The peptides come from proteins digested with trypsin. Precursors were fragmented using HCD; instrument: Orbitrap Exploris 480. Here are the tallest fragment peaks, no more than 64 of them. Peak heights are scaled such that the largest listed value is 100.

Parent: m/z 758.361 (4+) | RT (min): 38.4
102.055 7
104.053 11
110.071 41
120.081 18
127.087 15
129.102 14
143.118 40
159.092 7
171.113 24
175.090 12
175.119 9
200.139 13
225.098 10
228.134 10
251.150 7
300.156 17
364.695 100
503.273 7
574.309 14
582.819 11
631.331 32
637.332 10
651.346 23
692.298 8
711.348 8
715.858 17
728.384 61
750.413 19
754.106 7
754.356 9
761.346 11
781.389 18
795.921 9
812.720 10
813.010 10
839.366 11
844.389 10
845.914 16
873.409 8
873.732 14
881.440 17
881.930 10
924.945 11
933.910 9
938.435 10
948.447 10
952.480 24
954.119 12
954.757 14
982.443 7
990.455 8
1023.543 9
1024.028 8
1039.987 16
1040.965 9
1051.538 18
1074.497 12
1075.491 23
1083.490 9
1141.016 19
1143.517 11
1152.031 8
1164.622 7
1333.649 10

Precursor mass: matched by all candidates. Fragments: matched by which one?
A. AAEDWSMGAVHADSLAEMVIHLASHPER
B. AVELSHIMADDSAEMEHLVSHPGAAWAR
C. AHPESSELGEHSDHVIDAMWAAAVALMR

AVELSHIMADDSAEMEHLVSHPGAAWAR, listed as B. b and y ions matched in the spectrum: 2 for A, 31 for B and 1 for C.

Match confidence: 99%
Annotation:
175.119,y1
503.273,y4
574.309,y5
631.331,y6
728.384,y7
364.695,y7(2+)
1051.538,y10
1164.622,y11
582.819,y11(2+)
651.346,y12(2+)
715.858,y13(2+)
781.389,y14(2+)
845.914,y15(2+)
924.945,y17(2+)
982.443,y18(2+)
1075.491,y20(2+)
1141.016,y21(2+)
844.389,y23(3+)
873.409,y24(3+)
954.119,y26(3+)
171.113,b2
300.156,b3
637.332,b6
750.413,b7
881.440,b8
952.480,b9
933.910,b17(2+)
990.455,b18(2+)
1039.987,b19(2+)
1083.490,b20(2+)
1152.031,b21(2+)
711.348,y7-17
1074.497,b20-18(2+)
143.118,a2
754.106,precursor-17(4+)
225.098,internal-SH
251.150,internal-HI
102.055,immonium E
104.053,immonium M
110.071,immonium H
159.092,immonium W
754.356,precursor-17(4+) iso1